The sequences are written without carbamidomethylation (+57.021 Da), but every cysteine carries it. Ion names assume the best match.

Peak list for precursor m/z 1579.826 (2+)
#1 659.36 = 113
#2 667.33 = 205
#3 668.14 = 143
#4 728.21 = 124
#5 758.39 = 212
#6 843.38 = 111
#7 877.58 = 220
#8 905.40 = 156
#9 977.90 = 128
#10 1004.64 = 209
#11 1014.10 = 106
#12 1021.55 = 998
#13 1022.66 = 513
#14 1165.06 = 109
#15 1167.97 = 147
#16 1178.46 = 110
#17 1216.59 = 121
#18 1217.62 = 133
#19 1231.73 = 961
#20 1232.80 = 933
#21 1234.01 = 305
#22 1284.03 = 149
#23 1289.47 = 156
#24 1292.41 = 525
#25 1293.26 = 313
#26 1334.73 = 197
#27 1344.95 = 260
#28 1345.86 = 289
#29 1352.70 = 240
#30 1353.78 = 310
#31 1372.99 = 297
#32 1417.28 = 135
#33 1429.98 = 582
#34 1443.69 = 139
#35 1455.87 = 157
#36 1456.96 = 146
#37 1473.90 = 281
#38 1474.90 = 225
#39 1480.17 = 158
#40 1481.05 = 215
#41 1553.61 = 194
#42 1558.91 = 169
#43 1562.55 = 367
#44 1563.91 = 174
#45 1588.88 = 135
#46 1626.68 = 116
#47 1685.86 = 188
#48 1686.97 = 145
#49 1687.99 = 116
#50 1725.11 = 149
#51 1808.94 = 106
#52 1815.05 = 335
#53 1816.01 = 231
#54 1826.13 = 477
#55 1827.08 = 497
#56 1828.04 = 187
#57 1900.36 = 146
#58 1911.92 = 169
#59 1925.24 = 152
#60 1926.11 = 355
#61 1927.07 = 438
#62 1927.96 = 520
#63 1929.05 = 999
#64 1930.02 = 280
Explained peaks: 1021.55 y_9; 1231.73 y_11; 1344.95 y_12; 1473.90 y_13; 1588.88 y_14; 1725.11 y_15; 1826.13 y_16; 1925.24 y_17; 1178.46 y_21++; 1292.41 y_23++; 1685.86 b_16; 1815.05 b_17; 1004.64 y_9-NH3; 1455.87 y_13-H2O; 843.38 b_9-H2O; 1216.59 b_12-H2O; 1217.62 b_12-NH3; 1022.66 y_9 isotope; 1232.80 y_11 isotope; 1456.96 y_13-H2O isotope; 1474.90 y_13 isotope; 1686.97 b_16 isotope; 1816.01 b_17 isotope; 1827.08 y_16 isotope
Candidates, best first: {"SLTGGCPMGPYIVTK[+8.0142]DELPLPENVNIVTK[+8.0142]": "fairly confident, 90%"}
PTMs: a heavy SILAC label on K15 and a heavy SILAC label on K29; Molecular formula: C127[13C]12H228N30[15N]4O44S2; Theoretical neutral mass: 3157.6374 Da; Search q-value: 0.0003; Residues the ladder does not order: S1-C6, P7-M8, G9-I12, P19-L20, P21-K29

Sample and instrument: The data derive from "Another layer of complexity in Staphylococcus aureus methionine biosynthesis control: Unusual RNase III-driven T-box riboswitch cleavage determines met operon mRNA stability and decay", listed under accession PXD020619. This sample is of Staphylococcus aureus subsp. aureus str. Newman origin. Conditions of this sample: strain: Newman; material: cells; medium: chemically defined medium without methionine; treatment: methionine addition after methionine deprivation; dose: 10 mM methionine. Enzyme: trypsin. MS2 resolution: low (0.5 m/z tolerance).